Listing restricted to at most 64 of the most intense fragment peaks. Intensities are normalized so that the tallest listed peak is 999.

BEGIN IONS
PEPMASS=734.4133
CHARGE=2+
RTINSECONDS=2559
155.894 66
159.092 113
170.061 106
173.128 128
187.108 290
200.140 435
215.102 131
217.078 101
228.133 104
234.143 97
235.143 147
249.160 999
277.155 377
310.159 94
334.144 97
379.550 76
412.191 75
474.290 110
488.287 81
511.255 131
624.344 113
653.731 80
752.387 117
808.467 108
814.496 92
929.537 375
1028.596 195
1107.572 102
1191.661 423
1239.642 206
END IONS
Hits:
#1 YIYVDNLLDVIK | 0.90
Modified residues: none; Calculated monoisotopic mass: 1466.8021 Da; Mass error: +6.8 ppm; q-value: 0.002; Observed mass: 1466.812 Da; Order not fixed by the main ion series: Y1-I2, N6-L8, D9-K12
Peak labels:
249.160	a2
200.140	int NL-28
1191.661	y10
277.155	b2
929.537	y8
187.108	int VD-28
1028.596	y9
215.102	int VD
474.290	y4
228.133	int NL
814.496	y7

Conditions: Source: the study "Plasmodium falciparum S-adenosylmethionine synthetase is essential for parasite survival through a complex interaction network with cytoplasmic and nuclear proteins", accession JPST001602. Experimental condition: organism: Plasmodium falciparum; strain: NF54; extract: streptavidin pull-down of biotinylated proteins; method: nanoLC-MS/MS Orbitrap Exploris 480 DDA positive mode. Proteolysis was carried out with trypsin. Fragmented using HCD.